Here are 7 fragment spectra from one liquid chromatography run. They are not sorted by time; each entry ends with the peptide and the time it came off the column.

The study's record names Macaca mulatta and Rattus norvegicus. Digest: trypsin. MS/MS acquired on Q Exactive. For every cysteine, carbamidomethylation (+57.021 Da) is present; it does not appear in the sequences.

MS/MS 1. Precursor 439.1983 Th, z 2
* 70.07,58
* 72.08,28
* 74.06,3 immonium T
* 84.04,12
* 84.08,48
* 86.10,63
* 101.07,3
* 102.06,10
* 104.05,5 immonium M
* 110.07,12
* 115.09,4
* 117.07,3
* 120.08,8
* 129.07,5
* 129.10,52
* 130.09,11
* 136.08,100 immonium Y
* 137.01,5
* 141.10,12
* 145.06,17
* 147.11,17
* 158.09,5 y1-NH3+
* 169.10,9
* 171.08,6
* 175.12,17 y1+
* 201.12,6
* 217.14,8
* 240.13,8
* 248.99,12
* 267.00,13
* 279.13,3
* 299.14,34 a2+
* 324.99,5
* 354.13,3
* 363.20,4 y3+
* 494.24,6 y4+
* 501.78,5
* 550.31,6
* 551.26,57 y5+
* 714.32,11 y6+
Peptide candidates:
1. YYGMSTR, 99%
Retention time: 52.6 min

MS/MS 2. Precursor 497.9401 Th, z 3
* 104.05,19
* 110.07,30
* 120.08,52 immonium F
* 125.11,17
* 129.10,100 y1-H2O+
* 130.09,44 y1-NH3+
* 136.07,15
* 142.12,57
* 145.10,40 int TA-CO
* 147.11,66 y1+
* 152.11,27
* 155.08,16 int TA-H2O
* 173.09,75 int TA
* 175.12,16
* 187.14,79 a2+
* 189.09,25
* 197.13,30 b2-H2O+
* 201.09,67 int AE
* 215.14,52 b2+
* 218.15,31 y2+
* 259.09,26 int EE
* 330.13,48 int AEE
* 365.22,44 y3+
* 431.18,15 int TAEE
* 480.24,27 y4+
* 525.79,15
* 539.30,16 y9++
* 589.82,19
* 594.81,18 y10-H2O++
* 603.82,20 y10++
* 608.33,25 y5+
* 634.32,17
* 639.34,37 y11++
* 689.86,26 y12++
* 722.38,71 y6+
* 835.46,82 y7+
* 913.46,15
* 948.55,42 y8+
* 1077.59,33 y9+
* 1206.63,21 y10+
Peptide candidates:
1. LTAEELLNKDFAK, 99%
Retention time: 121.5 min

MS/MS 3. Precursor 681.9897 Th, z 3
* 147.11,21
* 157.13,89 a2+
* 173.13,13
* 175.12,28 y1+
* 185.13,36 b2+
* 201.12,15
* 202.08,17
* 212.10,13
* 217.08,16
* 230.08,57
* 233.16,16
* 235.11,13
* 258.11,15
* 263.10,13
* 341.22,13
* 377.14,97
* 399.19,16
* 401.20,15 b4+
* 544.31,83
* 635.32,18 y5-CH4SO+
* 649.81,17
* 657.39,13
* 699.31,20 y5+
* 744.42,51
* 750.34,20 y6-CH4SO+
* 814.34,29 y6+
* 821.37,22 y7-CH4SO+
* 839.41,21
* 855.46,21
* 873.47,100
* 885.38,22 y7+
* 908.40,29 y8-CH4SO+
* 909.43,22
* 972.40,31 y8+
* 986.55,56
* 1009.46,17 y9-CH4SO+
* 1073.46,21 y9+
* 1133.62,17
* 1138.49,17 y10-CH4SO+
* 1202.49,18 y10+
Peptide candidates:
1. AITDLSLQETSADEM(+15.99)TFR, 99%
Probable second peptide in the scan: NDFIESLPNSVK (2+, m/z 681.85): 147.11: y1+; 230.08: b2+; 377.14: b3+; 544.31: y5+; 657.39: y6+; 744.42: y7+; 873.47: y8+; 986.55: y9+; 1133.62: y10+
Retention time: 111.7 min

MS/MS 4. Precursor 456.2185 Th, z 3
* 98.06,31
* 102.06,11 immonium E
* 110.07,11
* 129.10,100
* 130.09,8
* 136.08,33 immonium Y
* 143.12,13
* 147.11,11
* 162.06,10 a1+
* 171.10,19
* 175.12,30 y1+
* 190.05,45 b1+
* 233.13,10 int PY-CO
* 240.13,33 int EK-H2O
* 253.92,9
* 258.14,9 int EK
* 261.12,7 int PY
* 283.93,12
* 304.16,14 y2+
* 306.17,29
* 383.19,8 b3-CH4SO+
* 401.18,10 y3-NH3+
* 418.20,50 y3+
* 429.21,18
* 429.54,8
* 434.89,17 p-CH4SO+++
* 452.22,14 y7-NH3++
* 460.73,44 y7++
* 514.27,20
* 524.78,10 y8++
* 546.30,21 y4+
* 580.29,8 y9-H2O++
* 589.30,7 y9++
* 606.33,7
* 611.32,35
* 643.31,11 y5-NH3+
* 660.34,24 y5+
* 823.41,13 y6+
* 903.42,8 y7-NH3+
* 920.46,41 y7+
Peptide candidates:
1. (+42.01)-M(+15.99)EKPYNKNER, 99%
Retention time: 34.8 min

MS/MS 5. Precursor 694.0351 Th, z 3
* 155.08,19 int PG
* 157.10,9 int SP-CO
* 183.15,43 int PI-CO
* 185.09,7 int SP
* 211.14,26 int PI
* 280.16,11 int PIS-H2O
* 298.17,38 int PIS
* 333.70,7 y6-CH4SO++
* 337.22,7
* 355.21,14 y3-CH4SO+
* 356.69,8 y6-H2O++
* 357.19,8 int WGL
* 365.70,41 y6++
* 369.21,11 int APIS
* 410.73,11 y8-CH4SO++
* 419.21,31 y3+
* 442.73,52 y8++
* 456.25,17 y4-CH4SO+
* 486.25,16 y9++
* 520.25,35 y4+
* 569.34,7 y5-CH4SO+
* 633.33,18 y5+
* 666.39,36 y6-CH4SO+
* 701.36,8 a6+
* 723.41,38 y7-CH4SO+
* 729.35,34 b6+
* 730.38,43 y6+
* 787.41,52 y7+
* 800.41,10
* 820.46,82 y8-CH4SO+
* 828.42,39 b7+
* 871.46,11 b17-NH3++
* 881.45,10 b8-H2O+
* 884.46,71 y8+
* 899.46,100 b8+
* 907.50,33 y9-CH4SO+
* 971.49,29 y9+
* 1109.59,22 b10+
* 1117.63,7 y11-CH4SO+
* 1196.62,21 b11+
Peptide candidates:
1. KDEWGLVAPISPGPLTPM(+15.99)R, 99%
Retention time: 136.3 min

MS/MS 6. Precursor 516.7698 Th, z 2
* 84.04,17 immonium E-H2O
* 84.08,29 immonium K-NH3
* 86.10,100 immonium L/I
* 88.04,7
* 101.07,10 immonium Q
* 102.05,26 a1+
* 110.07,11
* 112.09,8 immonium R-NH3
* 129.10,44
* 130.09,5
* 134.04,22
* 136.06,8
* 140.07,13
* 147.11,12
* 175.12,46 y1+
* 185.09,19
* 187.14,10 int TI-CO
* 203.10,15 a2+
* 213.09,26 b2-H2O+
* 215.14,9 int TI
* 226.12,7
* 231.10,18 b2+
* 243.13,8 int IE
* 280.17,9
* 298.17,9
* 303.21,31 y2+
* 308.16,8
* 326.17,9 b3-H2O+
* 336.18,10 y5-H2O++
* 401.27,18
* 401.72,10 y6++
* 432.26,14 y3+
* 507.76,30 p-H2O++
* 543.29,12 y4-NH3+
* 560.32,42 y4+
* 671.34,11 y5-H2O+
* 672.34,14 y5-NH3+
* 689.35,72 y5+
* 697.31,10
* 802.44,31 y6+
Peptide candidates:
1. ETIEQEKR, 99%
Retention time: 29.1 min

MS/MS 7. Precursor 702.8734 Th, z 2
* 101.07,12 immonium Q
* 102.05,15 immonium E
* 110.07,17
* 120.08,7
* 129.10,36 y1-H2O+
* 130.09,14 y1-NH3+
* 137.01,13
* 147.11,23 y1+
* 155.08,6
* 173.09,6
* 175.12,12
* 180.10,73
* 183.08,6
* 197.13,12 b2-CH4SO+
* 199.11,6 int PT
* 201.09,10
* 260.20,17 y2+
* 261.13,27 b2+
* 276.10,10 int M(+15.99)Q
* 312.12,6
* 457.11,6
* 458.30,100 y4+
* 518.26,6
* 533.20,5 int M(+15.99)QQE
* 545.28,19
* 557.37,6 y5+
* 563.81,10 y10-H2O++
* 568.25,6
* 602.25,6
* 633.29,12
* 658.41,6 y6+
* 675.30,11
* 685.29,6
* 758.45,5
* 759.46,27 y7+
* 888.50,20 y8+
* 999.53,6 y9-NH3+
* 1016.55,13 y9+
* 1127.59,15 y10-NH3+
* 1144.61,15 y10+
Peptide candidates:
1. IM(+15.99)QQETTVPTLK, 99%
Retention time: 68.1 min